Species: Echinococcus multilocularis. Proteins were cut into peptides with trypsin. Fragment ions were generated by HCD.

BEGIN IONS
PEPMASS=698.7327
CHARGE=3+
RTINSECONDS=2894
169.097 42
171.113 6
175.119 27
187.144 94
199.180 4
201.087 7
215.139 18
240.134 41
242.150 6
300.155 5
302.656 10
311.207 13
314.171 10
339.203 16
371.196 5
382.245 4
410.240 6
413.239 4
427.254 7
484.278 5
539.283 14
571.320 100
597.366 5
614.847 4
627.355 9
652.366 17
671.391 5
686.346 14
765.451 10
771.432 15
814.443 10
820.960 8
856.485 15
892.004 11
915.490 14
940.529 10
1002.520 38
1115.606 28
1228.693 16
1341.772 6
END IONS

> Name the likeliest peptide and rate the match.
* TLPAAVAELLLSTKDPLADR (secure, 99%)

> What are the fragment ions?
175.119 = y(1)+; 571.320 = y(5)+; 686.346 = y(6)+; 814.443 = y(7)+; 915.490 = y(8)+; 1002.520 = y(9)+; 1115.606 = y(10)+; 1228.693 = y(11)+; 614.847 = y(11)++; 1341.772 = y(12)+; 671.391 = y(12)++; 771.432 = y(14)++; 820.960 = y(15)++; 856.485 = y(16)++; 892.004 = y(17)++; 940.529 = y(18)++; 627.355 = y(18)+++; 215.139 = b(2)+; 187.144 = a(2)+; 169.097 = int PA; 171.113 = int AV; 201.087 = int AE; 240.134 = int PAA; 242.150 = int AAV; 300.155 = int VAE; 314.171 = int AEL; 339.203 = int PAAV; 371.196 = int AVAE; 410.240 = int PAAVA; 413.239 = int VAEL; 427.254 = int AELL; 539.283 = int PAAVAE